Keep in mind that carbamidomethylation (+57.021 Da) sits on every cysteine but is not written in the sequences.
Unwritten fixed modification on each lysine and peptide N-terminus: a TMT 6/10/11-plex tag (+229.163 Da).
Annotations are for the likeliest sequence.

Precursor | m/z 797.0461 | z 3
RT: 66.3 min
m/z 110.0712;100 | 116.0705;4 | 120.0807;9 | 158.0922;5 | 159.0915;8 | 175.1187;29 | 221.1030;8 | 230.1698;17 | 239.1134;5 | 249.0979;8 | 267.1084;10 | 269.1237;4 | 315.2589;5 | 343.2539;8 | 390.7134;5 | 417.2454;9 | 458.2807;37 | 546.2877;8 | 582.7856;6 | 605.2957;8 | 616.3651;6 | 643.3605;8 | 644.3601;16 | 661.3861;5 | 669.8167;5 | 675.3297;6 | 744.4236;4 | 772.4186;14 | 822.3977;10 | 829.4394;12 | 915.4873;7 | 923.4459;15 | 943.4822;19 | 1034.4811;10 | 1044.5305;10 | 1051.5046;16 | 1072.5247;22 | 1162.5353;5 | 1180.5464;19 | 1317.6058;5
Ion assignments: imm H = 110.0712; imm F = 120.0807; y1-NH3 = 158.0922; imm W = 159.0915; y1 = 175.1187; whole tag = 230.1698; internal-EH-CO = 239.1134; internal-EH-H2O = 249.0979; internal-EH = 267.1084; a1 = 315.2589; b1 = 343.2539; y3 = 417.2454; b2 = 458.2807; y4 = 546.2877; b8^2+ = 605.2957; a3 = 616.3651; b3 = 644.3601; b9^2+ = 669.8167; y5 = 675.3297; a4 = 744.4236; b4 = 772.4186; y6 = 822.3977; b5 = 829.4394; a6 = 915.4873; y7 = 923.4459; b6 = 943.4822; y8-NH3 = 1034.4811; a7 = 1044.5305; y8 = 1051.5046; b7 = 1072.5247; y9-H2O = 1162.5353; y9 = 1180.5464; y10 = 1317.6058
Peptide: LDWQGNEHEQTFEELER 99%
Modifications: only the fixed ones; Monoisotopic mass: 2388.1185 Da; Precursor error: -0.9 ppm; Explained intensity: 92%; Bonds covered: 15 of 16; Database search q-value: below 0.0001; Protein: BRWD3 (BRWD3, Q9VC96); Species: Drosophila melanogaster; Observed mass: 2388.116 Da; Residues the ladder does not order: L15-E16

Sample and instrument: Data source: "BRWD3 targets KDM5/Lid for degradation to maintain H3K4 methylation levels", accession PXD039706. The sample material stems from Drosophila melanogaster. Sample conditions: material: embryos; time: 18-24 h after egg laying; extract: anti-HA immunoprecipitation; mixed conditions: BRWD3-HA IP and Oregon-R control IP, 3 replicates each. Protein cleavage by trypsin. Data were collected with HCD fragmentation on Orbitrap Fusion.